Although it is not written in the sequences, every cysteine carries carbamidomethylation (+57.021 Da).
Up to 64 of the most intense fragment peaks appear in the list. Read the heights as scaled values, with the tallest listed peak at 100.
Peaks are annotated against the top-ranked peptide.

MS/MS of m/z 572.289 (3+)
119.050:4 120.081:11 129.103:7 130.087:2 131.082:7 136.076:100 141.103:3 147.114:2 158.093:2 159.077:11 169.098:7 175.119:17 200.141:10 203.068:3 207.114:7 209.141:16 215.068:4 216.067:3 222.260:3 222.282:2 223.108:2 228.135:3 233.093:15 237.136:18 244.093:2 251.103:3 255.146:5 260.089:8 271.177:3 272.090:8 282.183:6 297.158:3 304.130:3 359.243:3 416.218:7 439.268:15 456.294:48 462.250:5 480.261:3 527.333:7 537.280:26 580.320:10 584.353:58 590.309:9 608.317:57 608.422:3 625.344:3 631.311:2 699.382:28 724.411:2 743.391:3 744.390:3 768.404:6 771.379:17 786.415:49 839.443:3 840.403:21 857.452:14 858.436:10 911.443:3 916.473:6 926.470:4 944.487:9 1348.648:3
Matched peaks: 131.082 internal SA-CO; 136.076 Imm-Y; 141.103 internal AP-CO; 158.093 y1-NH3; 159.077 internal SA; 169.098 internal AP; 175.119 y1; 203.068 internal SN[Deamidated]; 209.141 a2; 223.108 internal YS-CO; 228.135 internal VGA; 233.093 internal YS-H2O; 237.136 b2; 244.093 internal N[Deamidated]GA; 251.103 internal YS; 260.089 internal SN[Deamidated]G; 271.177 y2-NH3; 282.183 internal PAI; 297.158 internal GAPA; 359.243 y3; 439.268 y4-NH3; 456.294 y4; 462.250 b5-H2O; 480.261 b5; 527.333 y5; 537.280 b6; 580.320 a7; 584.353 y6; 590.309 b7-H2O; 608.317 b7; 699.382 y7; 743.391 a8; 768.404 y8-H2O; 771.379 b8; 786.415 y8; 839.443 y9-H2O; 840.403 b9-H2O; 857.452 y9; 911.443 b10-H2O; 926.470 y10-H2O; 944.487 y10
ID: HVGSVGAYSASN[Deamidated]GAPAIR (confident, 99%)
Modifications: deamidation on N12 | Molecular formula: C73H115N23O25 | Monoisotopic mass: 1713.8434 Da | Measured neutral mass: 1713.845 Da | Stretches of unproven order: H1-V2, G3-V5, A16-I17

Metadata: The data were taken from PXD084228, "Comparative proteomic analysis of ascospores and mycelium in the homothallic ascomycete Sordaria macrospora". The sample was prepared from Sordaria macrospora. Sample details: genotype: wild type; medium: SWG medium. The protein sample was treated with trypsin for digestion. MS/MS on Q Exactive HF, fragmentation by HCD.